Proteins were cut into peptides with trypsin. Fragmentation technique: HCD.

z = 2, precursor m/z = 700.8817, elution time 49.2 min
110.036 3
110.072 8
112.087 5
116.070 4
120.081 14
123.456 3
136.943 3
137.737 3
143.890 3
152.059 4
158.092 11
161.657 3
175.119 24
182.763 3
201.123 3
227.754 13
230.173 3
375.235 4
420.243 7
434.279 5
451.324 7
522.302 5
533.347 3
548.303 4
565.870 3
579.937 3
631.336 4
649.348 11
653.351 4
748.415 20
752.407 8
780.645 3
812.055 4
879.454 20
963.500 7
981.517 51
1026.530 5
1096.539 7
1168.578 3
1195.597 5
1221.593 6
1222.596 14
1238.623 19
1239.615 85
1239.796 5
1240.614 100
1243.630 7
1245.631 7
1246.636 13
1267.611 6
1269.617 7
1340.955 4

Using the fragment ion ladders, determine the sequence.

Precursor m/z = 700.8817, charge = 2+, neutral mass = 1399.749 Da.

y series (read from the C-terminus; start 19.018, water plus a proton):
y1 175.119: +156.101 = R
y3 375.235: +200.116 = a gap that could be L/I + S, or T + V
y4 522.302: +147.067 = F
y5 653.351: +131.049 = M
y6 752.407: +99.056 = V
y8 981.517: +229.110 = a gap that could be Q + T
Gap between the last y ion and the whole peptide (MH+): 419.24 = D with the terminal +304.21

b fragments, read from the N-terminus, starting with one proton (1.007):
b1 420.243: +419.236 = D with the terminal +304.21
b2 548.303: +128.060 = Q
b3 649.348: +101.045 = T
b4 748.415: +99.067 = V
b5 879.454: +131.039 = M
b6 1026.530: +147.076 = F
Difference between MH+ less water and the last b ion: 356.22 = an unread stretch

Partial sequence: (+304.21)-DQTVMF[200.116 Da]R.

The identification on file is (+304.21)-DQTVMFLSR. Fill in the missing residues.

LS weighs 200.116, for the gap of 200.116.
Peptide mass: 1399.745 Da (calculated).

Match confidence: 99%
Peak annotations:
| m/z | ion |
|---|---|
| 981.52 | y8 |
| 175.12 | y1 |
| 748.42 | b4 |
| 879.45 | b5 |
| 120.08 | imm F |
| 649.35 | b3 |
| 158.09 | y1-NH3 |
| 752.41 | y6 |
| 420.24 | b1 |
| 963.50 | y8-H2O |
| 1026.53 | b6 |
| 112.09 | imm R-NH3 |
| 522.30 | y4 |
| 631.34 | b3-H2O |
| 653.35 | y5 |
| 548.30 | b2 |
| 375.24 | y3 |